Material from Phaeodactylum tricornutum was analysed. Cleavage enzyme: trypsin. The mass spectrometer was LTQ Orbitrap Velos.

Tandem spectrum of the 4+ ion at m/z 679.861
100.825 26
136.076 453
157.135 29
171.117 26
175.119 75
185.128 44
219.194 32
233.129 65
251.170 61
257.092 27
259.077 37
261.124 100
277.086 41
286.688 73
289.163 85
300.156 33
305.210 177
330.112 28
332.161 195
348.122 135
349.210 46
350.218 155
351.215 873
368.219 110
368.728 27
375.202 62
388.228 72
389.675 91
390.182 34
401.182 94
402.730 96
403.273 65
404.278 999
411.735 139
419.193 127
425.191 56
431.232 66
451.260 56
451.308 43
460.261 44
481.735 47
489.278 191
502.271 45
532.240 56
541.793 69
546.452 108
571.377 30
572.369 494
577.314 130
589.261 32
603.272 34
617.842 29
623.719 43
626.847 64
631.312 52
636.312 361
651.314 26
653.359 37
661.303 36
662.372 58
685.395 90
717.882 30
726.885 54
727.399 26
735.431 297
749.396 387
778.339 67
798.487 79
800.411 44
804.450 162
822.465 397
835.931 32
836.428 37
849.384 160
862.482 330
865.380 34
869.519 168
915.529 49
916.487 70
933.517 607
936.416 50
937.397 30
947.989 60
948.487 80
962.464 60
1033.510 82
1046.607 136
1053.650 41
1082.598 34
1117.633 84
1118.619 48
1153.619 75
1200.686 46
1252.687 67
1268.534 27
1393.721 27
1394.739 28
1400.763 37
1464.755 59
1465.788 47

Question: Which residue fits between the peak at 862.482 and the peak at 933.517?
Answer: The residue matching the gap of 71.035 is alanine (A), residue mass 71.037.

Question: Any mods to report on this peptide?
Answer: Yes. Modification(s): an iTRAQ 8-plex tag on the N-terminus, oxidation on M12 and oxidation on M18.

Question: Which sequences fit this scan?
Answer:
* [+304.2054]-VPAYSPYAVAEM[+15.9949]AIALLM[+15.9949]TVNR | 0.99

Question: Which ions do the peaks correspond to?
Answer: imm(Y) = 136.076, int(AI-CO) = 157.135, y1 = 175.119, int(AI) = 185.128, int(PY-CO) = 233.129, int(EM[+15.9949]-H2O) = 259.077, int(PY) = 261.124, int(EM[+15.9949]) = 277.086, y2 = 289.163, int(VAE) = 300.156, cleaved tag = 305.210, int(AEM[+15.9949]-H2O) = 330.112, int(PAY) = 332.161, int(AEM[+15.9949]) = 348.122, y6²⁺ = 375.202, y3 = 388.228, b1 = 404.278, int(PAYS) = 419.193, int(PYAV) = 431.232, y4 = 489.278, b3 = 572.369, int(PYAVAE) = 631.312, y5 = 636.312, y6-CH4SO = 685.395, b4 = 735.431, y6 = 749.396, y7-CH4SO = 798.487, b5-H2O = 804.450, b5 = 822.465, y7 = 862.482, y8-CH4SO = 869.519, y8-NH3 = 916.487, y8 = 933.517, y17²⁺ = 947.989, y17²⁺ 13C = 948.487, y9 = 1046.607, y10 = 1117.633, b8 = 1153.619, b9 = 1252.687, y12 = 1393.721, y13-CH4SO = 1400.763, y13 = 1464.755

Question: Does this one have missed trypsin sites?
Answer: No missed sites.